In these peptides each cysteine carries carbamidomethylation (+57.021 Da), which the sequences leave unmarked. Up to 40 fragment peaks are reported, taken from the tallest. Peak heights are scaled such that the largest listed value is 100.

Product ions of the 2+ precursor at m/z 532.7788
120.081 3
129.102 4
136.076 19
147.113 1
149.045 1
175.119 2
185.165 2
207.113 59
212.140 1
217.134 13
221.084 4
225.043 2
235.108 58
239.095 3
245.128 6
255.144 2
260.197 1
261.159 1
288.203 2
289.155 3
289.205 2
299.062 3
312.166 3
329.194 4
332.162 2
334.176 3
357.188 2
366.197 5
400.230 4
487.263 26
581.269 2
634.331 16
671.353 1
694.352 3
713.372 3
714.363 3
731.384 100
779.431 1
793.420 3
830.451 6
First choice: AYVPFSAGPR, 99%
Theoretical neutral mass: 1063.5451 Da
Precursor mass error: -1.9 ppm
Neutral mass: 1063.543 Da
Order taken from the database: A1-Y2, G8-P9
Fragment assignments: 120.081 Imm-F, 136.076 Imm-Y, 175.119 y1, 207.113 a2, 217.134 int. PF-CO, 235.108 b2, 245.128 int. PF, 255.144 y2-NH3, 312.166 y3-NH3, 329.194 y3, 332.162 int. PFS, 334.176 b3, 357.188 y7-H2O++, 366.197 y7++, 400.230 y4, 487.263 y5, 634.331 y6, 713.372 y7-H2O, 714.363 y7-NH3, 731.384 y7, 830.451 y8

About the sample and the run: Origin (species): Homo sapiens. Which fragmentation method? HCD.